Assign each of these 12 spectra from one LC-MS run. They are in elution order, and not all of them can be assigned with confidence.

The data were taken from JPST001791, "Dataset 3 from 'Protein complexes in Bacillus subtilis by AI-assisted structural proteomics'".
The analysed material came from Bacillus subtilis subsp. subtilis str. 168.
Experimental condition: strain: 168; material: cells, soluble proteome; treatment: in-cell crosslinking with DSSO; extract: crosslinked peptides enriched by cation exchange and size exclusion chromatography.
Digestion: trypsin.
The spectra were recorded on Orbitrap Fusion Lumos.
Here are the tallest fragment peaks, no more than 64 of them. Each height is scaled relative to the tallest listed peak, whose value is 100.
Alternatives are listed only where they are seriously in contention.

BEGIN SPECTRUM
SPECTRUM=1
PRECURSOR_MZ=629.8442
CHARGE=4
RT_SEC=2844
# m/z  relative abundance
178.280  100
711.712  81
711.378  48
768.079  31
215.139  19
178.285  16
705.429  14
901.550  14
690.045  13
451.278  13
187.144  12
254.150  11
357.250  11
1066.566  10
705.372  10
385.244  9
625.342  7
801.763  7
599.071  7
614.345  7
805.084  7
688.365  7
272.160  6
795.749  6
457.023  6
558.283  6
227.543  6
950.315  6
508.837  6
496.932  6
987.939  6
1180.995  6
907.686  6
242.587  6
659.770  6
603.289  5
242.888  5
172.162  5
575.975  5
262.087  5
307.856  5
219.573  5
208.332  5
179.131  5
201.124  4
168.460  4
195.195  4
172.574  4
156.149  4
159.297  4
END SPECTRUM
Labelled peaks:
m/z 711.712: y18^3 13C
m/z 711.378: y18^3
m/z 768.079: y20^3
m/z 215.139: b2
m/z 705.429: y6
m/z 901.550: y8
m/z 451.278: y8^2
m/z 187.144: a2
m/z 254.150: b3-H2O
m/z 357.250: a4
m/z 1066.566: y18^2
m/z 385.244: b4
m/z 625.342: p-H2O^4
m/z 801.763: y21^3
m/z 272.160: b3
Top candidate: ITGIPIRPQFEESM[Oxidation]PVGPIYKK, very likely

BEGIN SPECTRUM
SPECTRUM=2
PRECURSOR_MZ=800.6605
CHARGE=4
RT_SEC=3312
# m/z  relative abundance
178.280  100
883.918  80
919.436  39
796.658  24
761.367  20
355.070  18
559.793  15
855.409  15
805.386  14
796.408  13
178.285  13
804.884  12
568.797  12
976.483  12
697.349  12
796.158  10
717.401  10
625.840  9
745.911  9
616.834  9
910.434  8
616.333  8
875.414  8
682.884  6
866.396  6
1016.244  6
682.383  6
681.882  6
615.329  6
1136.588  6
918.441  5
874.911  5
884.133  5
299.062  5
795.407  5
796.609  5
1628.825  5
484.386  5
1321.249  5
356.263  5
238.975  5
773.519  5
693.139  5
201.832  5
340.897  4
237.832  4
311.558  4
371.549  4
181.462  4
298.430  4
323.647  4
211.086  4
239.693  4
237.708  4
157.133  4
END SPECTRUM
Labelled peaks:
m/z 883.918: y16^2
m/z 919.436: y17^2
m/z 796.658: p-NH3^4 13C
m/z 761.367: y13^2
m/z 559.793: b13-H2O^2
m/z 855.409: y15^2
m/z 805.386: y14^2 13C
m/z 796.408: p-NH3^4
m/z 804.884: y14^2
m/z 568.797: b13^2
m/z 796.158: p-H2O^4
m/z 717.401: b16^2
m/z 745.911: b17^2
m/z 616.834: b14-H2O^2 13C
m/z 910.434: y17-H2O^2
m/z 616.333: b14-H2O^2
m/z 875.414: y16-NH3^2
m/z 682.884: b15^2 13C2
m/z 682.383: b15^2 13C
m/z 681.882: b15^2
m/z 1136.588: b13
m/z 874.911: y16-H2O^2
m/z 157.133: a2
Top candidate: ALAAGGHAVMLGSLLAGTSESPGETEIYQGRR, toss-up

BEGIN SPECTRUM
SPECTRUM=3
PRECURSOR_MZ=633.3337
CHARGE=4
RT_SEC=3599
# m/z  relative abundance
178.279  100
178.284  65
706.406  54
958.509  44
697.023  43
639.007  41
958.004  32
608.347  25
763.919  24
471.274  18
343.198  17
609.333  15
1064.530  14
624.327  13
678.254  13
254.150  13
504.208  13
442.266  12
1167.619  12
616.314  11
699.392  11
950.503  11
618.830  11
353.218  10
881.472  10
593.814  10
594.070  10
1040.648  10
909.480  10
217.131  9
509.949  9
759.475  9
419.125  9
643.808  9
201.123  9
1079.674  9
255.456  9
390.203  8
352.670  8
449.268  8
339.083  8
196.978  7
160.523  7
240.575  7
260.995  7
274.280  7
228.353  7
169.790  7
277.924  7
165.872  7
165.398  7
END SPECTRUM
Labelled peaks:
m/z 706.406: y12^2
m/z 958.509: y17^2 13C
m/z 697.023: y18^3
m/z 639.007: y17^3
m/z 958.004: y17^2
m/z 608.347: y10^2
m/z 763.919: y13^2
m/z 471.274: y12^3
m/z 343.198: b4
m/z 254.150: b3-H2O
m/z 504.208: internal PGSFD
m/z 442.266: b5
m/z 616.314: b6
m/z 593.814: y21^4
m/z 594.070: y21^4 13C
m/z 909.480: y16^2
Top candidate: ASIAVC[+71.0371]PGSFDPVTYGHLDIIKR, very likely

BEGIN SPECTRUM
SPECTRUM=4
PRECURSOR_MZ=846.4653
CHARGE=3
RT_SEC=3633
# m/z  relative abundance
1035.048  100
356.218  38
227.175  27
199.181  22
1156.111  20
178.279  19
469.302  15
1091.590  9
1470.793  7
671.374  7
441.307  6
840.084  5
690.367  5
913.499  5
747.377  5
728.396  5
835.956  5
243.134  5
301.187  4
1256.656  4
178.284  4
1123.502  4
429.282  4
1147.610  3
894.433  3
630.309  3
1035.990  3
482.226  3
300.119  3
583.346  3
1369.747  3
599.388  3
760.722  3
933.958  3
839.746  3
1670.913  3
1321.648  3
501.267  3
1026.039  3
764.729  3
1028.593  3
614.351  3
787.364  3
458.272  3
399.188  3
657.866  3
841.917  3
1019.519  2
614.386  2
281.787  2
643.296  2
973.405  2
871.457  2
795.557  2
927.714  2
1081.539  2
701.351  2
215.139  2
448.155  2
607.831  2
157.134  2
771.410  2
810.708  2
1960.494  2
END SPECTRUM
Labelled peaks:
m/z 1035.048: y20^2
m/z 356.218: b3
m/z 227.175: b2
m/z 199.181: a2
m/z 1156.111: y22^2
m/z 469.302: b4
m/z 1091.590: y21^2
m/z 1470.793: y14
m/z 441.307: a4
m/z 835.956: y16^2
m/z 243.134: internal LE
m/z 301.187: y3
m/z 1256.656: y12
m/z 429.282: y4
m/z 1147.610: b22^2
m/z 300.119: internal PSD
m/z 1369.747: y13
m/z 599.388: y6
m/z 1670.913: y16
m/z 1026.039: y20-H2O^2
m/z 399.188: internal PSDV
m/z 215.139: internal TL
Top candidate: LLEIPSDVTVTLNDNNTVAVKGPK, very likely

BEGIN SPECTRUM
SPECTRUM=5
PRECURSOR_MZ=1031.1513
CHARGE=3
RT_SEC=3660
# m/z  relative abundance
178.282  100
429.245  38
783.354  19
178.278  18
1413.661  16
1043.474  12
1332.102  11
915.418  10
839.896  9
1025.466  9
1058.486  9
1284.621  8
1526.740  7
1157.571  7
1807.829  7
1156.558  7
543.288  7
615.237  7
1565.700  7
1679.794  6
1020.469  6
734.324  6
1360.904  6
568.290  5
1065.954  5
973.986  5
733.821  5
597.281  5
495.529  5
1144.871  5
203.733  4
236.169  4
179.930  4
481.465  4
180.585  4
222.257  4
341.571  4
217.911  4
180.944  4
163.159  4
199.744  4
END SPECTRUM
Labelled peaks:
m/z 429.245: y4
m/z 783.354: b13^2
m/z 1413.661: y12
m/z 1043.474: y9
m/z 1332.102: b22^2
m/z 915.418: y8
m/z 839.896: b14^2
m/z 1025.466: p-NH3^3
m/z 1058.486: b9
m/z 1284.621: y11
m/z 1526.740: y13
m/z 1157.571: y10 13C
m/z 1807.829: b15
m/z 1156.558: y10
m/z 543.288: y5
m/z 1565.700: b13
m/z 734.324: b12^2 13C
m/z 733.821: b12^2
Top candidate: LSQNRNETDYMNVIEQLQNEENPNAK, very likely

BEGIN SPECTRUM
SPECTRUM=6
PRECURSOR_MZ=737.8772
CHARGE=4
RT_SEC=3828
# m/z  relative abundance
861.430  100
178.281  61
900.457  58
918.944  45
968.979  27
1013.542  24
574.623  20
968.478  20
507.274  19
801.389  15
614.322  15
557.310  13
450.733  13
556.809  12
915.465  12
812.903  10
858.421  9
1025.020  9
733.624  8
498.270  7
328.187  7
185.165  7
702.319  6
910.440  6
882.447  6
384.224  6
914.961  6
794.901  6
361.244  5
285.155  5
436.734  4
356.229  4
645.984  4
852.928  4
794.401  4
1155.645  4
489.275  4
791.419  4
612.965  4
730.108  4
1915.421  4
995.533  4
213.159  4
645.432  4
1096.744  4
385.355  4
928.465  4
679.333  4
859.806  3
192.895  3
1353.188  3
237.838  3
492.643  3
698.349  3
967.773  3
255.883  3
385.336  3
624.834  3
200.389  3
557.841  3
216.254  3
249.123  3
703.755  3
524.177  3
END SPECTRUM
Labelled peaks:
m/z 861.430: y15^2
m/z 900.457: b8
m/z 918.944: y16^2
m/z 968.979: y17^2 13C
m/z 1013.542: b9
m/z 574.623: y15^3
m/z 968.478: y17^2
m/z 507.274: b9^2
m/z 801.389: b7
m/z 614.322: b11^2
m/z 557.310: b10^2 13C
m/z 450.733: b8^2
m/z 556.809: b10^2
m/z 812.903: y14^2
m/z 1025.020: y18^2
m/z 733.624: p-NH3^4
m/z 498.270: b9-H2O^2
m/z 328.187: internal IVD
m/z 185.165: internal VI-CO
m/z 702.319: b6
m/z 882.447: b8-H2O
m/z 361.244: y3
m/z 645.984: y17^3
m/z 612.965: y16^3
m/z 995.533: b9-H2O
m/z 213.159: internal VI
m/z 249.123: internal TF
Top candidate: EGFRPDVVIVDPPRTGC[+71.0371]DSTFLDTIK, very likely

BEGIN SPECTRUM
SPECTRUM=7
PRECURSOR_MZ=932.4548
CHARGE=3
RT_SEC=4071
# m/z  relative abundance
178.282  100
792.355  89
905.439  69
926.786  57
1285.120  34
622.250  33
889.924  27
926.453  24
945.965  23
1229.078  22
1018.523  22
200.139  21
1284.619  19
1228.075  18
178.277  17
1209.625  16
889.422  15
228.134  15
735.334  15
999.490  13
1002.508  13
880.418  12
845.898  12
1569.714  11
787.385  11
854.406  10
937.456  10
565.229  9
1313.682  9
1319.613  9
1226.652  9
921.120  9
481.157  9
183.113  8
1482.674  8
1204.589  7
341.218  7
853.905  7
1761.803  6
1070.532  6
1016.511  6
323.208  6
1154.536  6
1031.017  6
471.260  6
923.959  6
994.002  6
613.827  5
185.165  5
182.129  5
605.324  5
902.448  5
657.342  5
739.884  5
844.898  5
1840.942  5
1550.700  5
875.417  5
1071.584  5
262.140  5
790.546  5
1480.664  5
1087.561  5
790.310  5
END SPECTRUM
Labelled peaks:
m/z 792.355: y7
m/z 905.439: y8
m/z 926.786: p-NH3^3
m/z 1285.120: y22^2 13C
m/z 622.250: y5
m/z 889.924: b15^2 13C
m/z 926.453: p-H2O^3
m/z 945.965: b16^2
m/z 1018.523: y9
m/z 200.139: a2
m/z 1284.619: y22^2
m/z 1228.075: y21^2
m/z 1209.625: b10-NH3
m/z 889.422: b15^2
m/z 228.134: b2
m/z 735.334: y6
m/z 999.490: b8-NH3
m/z 1002.508: b17^2
m/z 880.418: b15-H2O^2
m/z 1569.714: y14
m/z 787.385: b13-H2O^2
m/z 854.406: b14^2 13C
m/z 937.456: b16-NH3^2
m/z 565.229: y4
m/z 1313.682: b11
m/z 1319.613: y12
m/z 1226.652: b10
m/z 481.157: internal SYDD
m/z 1482.674: y13
m/z 1204.589: y11
m/z 341.218: b3
m/z 853.905: b14^2
m/z 1016.511: b8
m/z 323.208: b3-H2O
m/z 1154.536: y20^2
m/z 1031.017: b18^2
m/z 471.260: b4-NH3
m/z 994.002: b17-NH3^2
m/z 613.827: b10^2
m/z 657.342: b11^2
m/z 844.898: b14-H2O^2
m/z 262.140: y2
m/z 1087.561: b19^2
Top candidate: QVLFQDREPISYDDAIIGLGC[+71.0371]EDK, very likely

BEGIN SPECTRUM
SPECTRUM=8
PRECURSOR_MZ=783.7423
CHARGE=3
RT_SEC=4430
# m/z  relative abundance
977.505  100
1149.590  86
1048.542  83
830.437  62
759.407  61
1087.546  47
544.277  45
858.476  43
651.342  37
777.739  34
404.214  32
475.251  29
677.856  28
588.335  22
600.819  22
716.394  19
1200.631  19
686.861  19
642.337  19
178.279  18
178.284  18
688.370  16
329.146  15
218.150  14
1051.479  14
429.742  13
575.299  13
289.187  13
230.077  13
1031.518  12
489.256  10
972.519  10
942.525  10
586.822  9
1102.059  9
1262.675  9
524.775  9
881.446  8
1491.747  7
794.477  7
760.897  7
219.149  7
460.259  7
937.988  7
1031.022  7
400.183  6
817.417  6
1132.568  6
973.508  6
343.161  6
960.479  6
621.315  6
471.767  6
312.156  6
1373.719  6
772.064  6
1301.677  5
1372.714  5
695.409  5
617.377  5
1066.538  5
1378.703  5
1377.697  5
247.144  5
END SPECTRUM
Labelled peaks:
m/z 977.505: y9
m/z 1149.590: y11
m/z 1048.542: y10
m/z 830.437: y8
m/z 759.407: b7
m/z 1087.546: b10
m/z 544.277: b10^2
m/z 858.476: b8
m/z 651.342: b12^2
m/z 777.739: p-H2O^3
m/z 404.214: y4
m/z 475.251: y5
m/z 677.856: b13-H2O^2
m/z 588.335: y6
m/z 600.819: b11^2
m/z 716.394: y7
m/z 1200.631: b11
m/z 686.861: b13^2
m/z 642.337: b12-H2O^2
m/z 688.370: b6
m/z 329.146: internal VND
m/z 218.150: y2
m/z 429.742: b8^2
m/z 575.299: y11^2
m/z 289.187: y3
m/z 230.077: internal ND
m/z 1031.518: y10-NH3
m/z 489.256: y9^2
m/z 972.519: b9
m/z 1102.059: b21^2
m/z 1262.675: y12
m/z 524.775: y10^2
m/z 881.446: b16^2
m/z 1491.747: y14
m/z 794.477: b8-CH4SO
m/z 460.259: b4
m/z 937.988: b17^2
m/z 1031.022: b19^2
m/z 400.183: internal AVND
m/z 817.417: b15^2
m/z 1132.568: y11-NH3
m/z 973.508: b18^2
m/z 343.161: internal NDL
m/z 960.479: y9-NH3
m/z 1373.719: b13 13C
m/z 1301.677: b12
m/z 1372.714: b13
m/z 695.409: b7-CH4SO
m/z 1066.538: b20^2
m/z 1378.703: y13 13C
m/z 1377.697: y13
Top candidate: KM[Oxidation]LADLAVNDLTAFNQLADAAK, near certain

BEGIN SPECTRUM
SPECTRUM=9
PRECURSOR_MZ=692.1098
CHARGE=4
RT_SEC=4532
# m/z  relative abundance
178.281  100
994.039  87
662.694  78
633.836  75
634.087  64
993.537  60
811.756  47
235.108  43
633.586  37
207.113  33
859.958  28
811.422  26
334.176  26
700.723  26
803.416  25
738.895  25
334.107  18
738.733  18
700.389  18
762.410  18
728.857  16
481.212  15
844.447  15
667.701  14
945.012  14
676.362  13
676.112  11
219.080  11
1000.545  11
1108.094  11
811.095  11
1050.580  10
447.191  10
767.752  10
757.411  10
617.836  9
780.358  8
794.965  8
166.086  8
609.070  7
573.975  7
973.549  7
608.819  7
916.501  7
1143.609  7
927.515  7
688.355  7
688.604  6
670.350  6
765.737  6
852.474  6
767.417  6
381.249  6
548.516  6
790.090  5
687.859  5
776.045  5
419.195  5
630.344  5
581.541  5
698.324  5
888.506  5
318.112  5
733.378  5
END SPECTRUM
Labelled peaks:
m/z 994.039: y19^2 13C
m/z 662.694: y19^3
m/z 633.836: y24^4 13C
m/z 634.087: y24^4 13C2
m/z 993.537: y19^2
m/z 811.756: y23^3 13C
m/z 235.108: b2
m/z 633.586: y24^4
m/z 207.113: a2
m/z 859.958: y16^2
m/z 811.422: y23^3
m/z 334.176: b3
m/z 803.416: y15^2
m/z 738.895: y14^2
m/z 334.107: internal M[Oxidation]AD
m/z 738.733: y21^3
m/z 700.389: y5
m/z 762.410: y22^3
m/z 481.212: b4
m/z 844.447: y24^3
m/z 945.012: y18^2
m/z 676.362: p-CH4SO^4 13C
m/z 676.112: p-CH4SO^4
m/z 447.191: internal M[Oxidation]ADL
m/z 757.411: y6
m/z 780.358: b7
m/z 609.070: y23^4 13C
m/z 608.819: y23^4
m/z 916.501: y17^2
m/z 927.515: y8
m/z 670.350: y25^4
m/z 381.249: internal LPGL
m/z 687.859: p-NH3^4
m/z 630.344: y18^3
Top candidate: SFVM[Oxidation]ADLPGLIEGAHQGVGLGHQFLR, near certain

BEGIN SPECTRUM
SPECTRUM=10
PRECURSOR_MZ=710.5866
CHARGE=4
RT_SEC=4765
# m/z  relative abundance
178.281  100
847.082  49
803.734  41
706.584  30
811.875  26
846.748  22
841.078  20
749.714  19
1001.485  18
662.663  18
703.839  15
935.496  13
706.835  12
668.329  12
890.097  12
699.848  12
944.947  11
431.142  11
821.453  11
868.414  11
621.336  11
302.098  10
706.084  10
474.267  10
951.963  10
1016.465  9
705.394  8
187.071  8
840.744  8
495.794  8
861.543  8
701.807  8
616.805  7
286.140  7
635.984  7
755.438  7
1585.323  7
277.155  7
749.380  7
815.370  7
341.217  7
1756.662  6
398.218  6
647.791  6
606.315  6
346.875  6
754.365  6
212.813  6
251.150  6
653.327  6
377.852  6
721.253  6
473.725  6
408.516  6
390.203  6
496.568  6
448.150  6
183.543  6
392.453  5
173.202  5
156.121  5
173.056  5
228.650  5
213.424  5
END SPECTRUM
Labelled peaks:
m/z 847.082: y21^3 13C
m/z 803.734: y20^3
m/z 811.875: y14^2
m/z 846.748: y21^3
m/z 662.663: y17^3
m/z 703.839: y12^2
m/z 431.142: b4
m/z 868.414: y15^2
m/z 302.098: b3
m/z 706.084: p-H2O^4
m/z 1016.465: y8
m/z 749.380: y19^3
m/z 398.218: internal IFH
m/z 653.327: y5
m/z 173.056: b2
Top candidate: DGEEYIFHLIDTPGHVDFTYEVSR, very likely

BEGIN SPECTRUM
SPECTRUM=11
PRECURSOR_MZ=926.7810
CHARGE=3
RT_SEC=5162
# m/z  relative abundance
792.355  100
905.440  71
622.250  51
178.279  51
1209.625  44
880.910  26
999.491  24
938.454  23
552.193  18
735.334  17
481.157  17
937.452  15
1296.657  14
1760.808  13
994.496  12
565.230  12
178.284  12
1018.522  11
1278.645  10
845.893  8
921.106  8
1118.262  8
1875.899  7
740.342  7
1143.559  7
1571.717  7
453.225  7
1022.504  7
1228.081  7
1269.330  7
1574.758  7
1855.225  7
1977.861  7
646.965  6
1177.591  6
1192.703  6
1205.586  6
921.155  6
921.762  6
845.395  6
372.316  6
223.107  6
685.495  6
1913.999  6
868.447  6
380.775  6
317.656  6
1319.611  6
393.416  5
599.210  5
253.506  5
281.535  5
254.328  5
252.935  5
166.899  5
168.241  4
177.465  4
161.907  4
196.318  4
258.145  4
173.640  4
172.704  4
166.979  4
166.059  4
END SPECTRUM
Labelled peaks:
m/z 792.355: y7
m/z 905.440: y8
m/z 622.250: y5
m/z 1209.625: b10
m/z 880.910: b15^2
m/z 999.491: b8
m/z 735.334: y6
m/z 481.157: internal SYDD
m/z 937.452: b16^2
m/z 1296.657: b11
m/z 1760.808: b15
m/z 565.230: y4
m/z 1018.522: y9
m/z 1278.645: b11-H2O
m/z 845.893: b14^2 13C
m/z 921.106: p-NH3^3
m/z 453.225: y8^2
m/z 1022.504: b18^2
m/z 1228.081: y21^2
m/z 1574.758: b13
m/z 845.395: b14^2
m/z 1319.611: y12
Top candidate: [-17.0265]-QVLFQDREPISYDDAIIGLGC[+71.0371]EDK, very likely

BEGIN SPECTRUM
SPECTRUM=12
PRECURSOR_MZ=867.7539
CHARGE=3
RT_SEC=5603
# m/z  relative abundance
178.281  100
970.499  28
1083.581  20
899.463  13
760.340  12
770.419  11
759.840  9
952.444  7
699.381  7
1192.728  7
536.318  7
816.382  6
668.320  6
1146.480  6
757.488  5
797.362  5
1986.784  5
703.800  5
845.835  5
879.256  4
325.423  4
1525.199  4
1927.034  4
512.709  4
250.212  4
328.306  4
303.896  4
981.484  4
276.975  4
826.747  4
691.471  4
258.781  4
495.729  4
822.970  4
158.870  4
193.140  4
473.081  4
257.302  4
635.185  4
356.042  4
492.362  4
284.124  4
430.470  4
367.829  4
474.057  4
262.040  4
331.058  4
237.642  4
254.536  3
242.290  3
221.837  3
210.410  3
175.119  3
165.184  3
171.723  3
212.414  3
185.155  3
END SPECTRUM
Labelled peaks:
m/z 970.499: y8
m/z 1083.581: y9
m/z 899.463: y7
m/z 760.340: b13^2 13C
m/z 770.419: y6
m/z 759.840: b13^2
m/z 699.381: y5
m/z 536.318: y4
m/z 816.382: b14^2
m/z 668.320: b6
m/z 1146.480: b10
m/z 797.362: b7
m/z 175.119: y1
Top candidate: M[Oxidation]VHNGIEYADMQLIAEAYTFLR, very likely